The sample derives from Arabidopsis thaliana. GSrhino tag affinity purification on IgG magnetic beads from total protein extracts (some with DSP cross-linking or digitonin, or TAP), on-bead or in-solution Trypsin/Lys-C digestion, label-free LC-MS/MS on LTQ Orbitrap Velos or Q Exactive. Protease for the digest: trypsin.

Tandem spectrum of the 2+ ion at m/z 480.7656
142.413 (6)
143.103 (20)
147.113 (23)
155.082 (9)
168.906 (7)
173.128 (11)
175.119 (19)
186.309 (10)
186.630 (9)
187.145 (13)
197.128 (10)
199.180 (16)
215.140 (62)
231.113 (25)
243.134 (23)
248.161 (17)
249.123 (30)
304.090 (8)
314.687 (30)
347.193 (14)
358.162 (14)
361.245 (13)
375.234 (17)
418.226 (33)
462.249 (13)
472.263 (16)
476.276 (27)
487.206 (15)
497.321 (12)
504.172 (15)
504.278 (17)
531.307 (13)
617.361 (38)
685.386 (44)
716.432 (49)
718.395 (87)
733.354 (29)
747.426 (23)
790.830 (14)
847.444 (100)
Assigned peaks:
147.113  y1 +K
248.161  y2 +T
361.245  y3 +I
476.276  y4 +D
718.395  y6 +EL
847.444  y7 +E
243.134  b2 +IE
215.140  a2
358.162  ELD internal
487.206  EELD internal
Possible identities:
1. IEELDITK, almost certain
Bond coverage: 6 of 7
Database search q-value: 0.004
Probable second peptide in the scan: NQVLESLR, charge 2, m/z 479.77; its peaks: y1 175.119, y3 375.234, y4 504.278, y5 617.361, y6 716.432